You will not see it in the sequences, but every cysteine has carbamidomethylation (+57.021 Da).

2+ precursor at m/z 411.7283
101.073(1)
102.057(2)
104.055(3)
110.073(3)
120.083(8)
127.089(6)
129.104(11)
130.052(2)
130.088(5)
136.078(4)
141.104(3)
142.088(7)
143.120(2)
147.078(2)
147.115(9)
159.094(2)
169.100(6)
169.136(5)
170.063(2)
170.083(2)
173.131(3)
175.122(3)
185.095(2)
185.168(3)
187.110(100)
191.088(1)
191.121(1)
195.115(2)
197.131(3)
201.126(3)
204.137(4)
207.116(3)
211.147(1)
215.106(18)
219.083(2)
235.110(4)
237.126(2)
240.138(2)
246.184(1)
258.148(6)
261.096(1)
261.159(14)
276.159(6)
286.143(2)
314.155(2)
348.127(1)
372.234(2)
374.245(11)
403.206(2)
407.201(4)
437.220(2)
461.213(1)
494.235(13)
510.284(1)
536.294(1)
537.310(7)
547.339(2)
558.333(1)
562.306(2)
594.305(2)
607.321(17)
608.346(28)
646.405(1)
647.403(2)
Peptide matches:
1) DVAYLGGK (almost certain, 99%)
Elemental formula: C37H59N9O12
Share of listed intensity explained: 60%
Neutral mass: 821.442 Da
Order not shown by the fragments: D1-V2
Fragment ions:
- y_1, 147.115
- y_2, 204.137
- y_3, 261.159
- y_4, 374.245
- y_5, 537.310
- y_6, 608.346
- b_2, 215.106
- b_3, 286.143
- y_1-H2O, 129.104
- y_1-NH3, 130.088
- a_2, 187.110
- a_3, 258.148
- AY-CO internal, 207.116
- AY internal, 235.110
- imm Y, 136.078

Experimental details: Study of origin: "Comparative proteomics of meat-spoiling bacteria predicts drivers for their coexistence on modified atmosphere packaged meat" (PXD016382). The protein sample was treated with trypsin for digestion. Data were collected with HCD fragmentation on Q Exactive HF-X.